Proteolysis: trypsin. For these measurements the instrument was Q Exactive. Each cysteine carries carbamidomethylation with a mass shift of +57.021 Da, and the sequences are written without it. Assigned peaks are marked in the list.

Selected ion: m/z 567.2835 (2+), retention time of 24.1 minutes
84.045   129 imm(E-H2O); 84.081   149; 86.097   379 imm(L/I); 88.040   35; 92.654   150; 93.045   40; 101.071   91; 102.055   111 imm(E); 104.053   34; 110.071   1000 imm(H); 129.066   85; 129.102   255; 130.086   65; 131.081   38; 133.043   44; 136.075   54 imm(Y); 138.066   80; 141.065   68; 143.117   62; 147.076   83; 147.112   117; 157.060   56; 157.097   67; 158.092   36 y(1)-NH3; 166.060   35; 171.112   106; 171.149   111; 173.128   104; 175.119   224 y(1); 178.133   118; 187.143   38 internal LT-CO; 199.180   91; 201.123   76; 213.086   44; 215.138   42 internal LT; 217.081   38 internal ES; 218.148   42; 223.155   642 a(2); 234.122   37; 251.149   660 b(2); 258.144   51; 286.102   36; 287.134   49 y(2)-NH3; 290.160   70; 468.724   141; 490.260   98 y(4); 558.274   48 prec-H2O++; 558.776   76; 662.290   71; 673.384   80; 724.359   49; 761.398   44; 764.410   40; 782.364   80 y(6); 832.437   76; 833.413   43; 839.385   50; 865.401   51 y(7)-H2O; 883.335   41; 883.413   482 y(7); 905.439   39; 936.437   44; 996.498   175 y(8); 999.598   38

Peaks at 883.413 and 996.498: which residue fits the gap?
The difference is 113.085, which corresponds to leucine or isoleucine (L/I), residue mass 113.084.

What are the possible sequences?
{"HLTYESVER": "99%"}

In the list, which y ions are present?
y1, y4, y6, y7 and y8.